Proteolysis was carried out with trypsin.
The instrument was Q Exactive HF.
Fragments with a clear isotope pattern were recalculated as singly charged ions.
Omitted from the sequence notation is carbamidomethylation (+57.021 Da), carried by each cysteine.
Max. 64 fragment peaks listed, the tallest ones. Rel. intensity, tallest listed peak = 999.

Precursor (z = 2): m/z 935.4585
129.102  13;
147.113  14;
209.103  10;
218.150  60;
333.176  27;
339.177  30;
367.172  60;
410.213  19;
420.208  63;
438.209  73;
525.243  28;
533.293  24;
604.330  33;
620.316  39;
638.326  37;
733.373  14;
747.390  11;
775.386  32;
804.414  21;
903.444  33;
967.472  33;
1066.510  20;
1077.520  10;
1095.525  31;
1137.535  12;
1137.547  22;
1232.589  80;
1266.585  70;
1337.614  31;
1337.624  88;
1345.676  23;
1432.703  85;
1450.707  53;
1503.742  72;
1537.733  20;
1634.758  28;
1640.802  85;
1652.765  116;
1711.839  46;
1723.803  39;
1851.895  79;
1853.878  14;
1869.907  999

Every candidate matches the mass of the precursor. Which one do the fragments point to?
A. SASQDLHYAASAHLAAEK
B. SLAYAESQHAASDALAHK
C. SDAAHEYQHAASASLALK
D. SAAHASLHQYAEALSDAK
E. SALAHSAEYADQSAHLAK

Answer: D

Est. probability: 99%
Fragment assignments:
- 129.102: y1-H2O
- 147.113: y1
- 209.103: AH internal
- 218.150: y2
- 333.176: y3
- 339.177: a4
- 367.172: b4
- 410.213: a5
- 420.208: y4
- 438.209: b5
- 525.243: b6
- 533.293: y5
- 604.330: y6
- 620.316: b7-H2O
- 638.326: b7
- 733.373: y7
- 747.390: a8
- 775.386: b8
- 804.414: y8
- 903.444: b9
- 967.472: y9
- 1066.510: b10
- 1077.520: y10-H2O
- 1095.525: y10
- 1137.547: b11
- 1232.589: y11
- 1266.585: b12
- 1337.624: b13
- 1345.676: y12
- 1432.703: y13
- 1450.707: b14
- 1503.742: y14
- 1537.733: b15
- 1634.758: b16-H2O
- 1640.802: y15
- 1652.765: b16
- 1711.839: y16
- 1723.803: b17
- 1869.907: parent